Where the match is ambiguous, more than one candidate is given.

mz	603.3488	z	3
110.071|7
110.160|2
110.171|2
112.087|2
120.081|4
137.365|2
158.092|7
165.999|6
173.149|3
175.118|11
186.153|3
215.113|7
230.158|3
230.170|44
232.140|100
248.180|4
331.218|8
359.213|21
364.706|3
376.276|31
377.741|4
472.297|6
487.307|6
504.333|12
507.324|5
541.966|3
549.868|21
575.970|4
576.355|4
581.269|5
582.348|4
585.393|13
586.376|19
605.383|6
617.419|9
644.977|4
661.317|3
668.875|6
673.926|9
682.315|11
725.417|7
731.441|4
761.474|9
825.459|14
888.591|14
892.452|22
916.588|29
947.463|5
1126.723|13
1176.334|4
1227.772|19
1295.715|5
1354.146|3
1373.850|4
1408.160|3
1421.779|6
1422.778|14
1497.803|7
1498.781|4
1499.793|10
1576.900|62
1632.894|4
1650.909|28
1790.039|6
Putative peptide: (tmt)-ELSK(tmt)PITFSDGR, 99%
Chemical formula: C75[13C]8H136N18[15N]2O24; Explained intensity: 58%; Bond coverage: 9 of 11; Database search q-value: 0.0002; Source protein: Cytochrome P450 4A38 (CYP4A11, A0A8C0NZE4); Protein positions: 392-403; Neutral mass: 1807.025 Da; Order not shown by the fragments: S3-K4, F8-S9
Interpreted peaks:
* 112.09 = imm R-NH3
* 120.08 = imm F
* 158.09 = y1-NH3
* 175.12 = y1
* 215.11 = y2-NH3
* 230.17 = cleaved tag
* 232.14 = y2
* 331.22 = a1
* 359.21 = b1
* 472.30 = b2
* 507.32 = b5(2+)
* 581.27 = y5
* 605.38 = b7-H2O(2+)
* 661.32 = int PITFSD
* 668.88 = y10(2+)
* 682.32 = y6
* 725.42 = y11(2+)
* 731.44 = b9(2+)
* 888.59 = a4
* 892.45 = y8
* 916.59 = b4
* 1126.72 = b6
* 1227.77 = b7
* 1576.90 = b10

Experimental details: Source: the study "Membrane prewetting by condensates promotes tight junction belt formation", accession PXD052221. The sample material stems from Canis lupus familiaris. Conditions of this sample: strain: MDCK-II. Protease: trypsin. Tandem mass spectra were obtained on Orbitrap Fusion Lumos.